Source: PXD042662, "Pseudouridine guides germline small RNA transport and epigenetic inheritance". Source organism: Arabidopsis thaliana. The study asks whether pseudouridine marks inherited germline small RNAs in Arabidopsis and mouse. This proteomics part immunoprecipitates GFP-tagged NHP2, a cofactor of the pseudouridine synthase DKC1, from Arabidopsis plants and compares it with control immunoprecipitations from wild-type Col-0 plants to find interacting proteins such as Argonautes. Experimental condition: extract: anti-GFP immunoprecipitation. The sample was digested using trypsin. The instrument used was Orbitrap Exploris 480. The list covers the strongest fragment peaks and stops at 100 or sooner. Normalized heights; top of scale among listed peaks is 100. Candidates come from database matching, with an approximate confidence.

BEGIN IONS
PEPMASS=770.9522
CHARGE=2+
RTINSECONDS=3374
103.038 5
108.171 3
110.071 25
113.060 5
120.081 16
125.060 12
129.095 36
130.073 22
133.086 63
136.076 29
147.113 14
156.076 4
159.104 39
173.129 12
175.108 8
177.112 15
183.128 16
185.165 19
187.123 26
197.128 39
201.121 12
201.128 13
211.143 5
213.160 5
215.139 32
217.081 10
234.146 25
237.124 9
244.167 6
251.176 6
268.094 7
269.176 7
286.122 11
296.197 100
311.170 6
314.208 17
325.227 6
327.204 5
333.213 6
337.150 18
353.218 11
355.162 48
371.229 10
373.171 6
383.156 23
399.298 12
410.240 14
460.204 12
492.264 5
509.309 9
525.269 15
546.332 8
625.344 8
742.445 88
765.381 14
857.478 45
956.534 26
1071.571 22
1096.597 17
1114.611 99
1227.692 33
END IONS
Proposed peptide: LTVIGTVDPVNVVSK (99%)
PTMs: none
Formula: C69H121N17O22
Share of listed intensity explained: 50%
Cleavages seen: 10 of 14
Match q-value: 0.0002
Neutral mass: 1539.890 Da
Peak labels: y1 147.11 | int. VI-CO 185.17 | b2-H2O 197.13 | int. VI 213.16 | b2 215.14 | y2 234.15 | b3-H2O 296.20 | int. PVN 311.17 | b3 314.21 | y3 333.21 | int. TVIG 371.23 | int. GTVD 373.17 | int. PVNV 410.24 | int. PVNVV 509.31 | y5 546.33 | y7 742.45 | y8 857.48 | y9 956.53 | y11-H2O 1096.60 | y11 1114.61 | y12 1227.69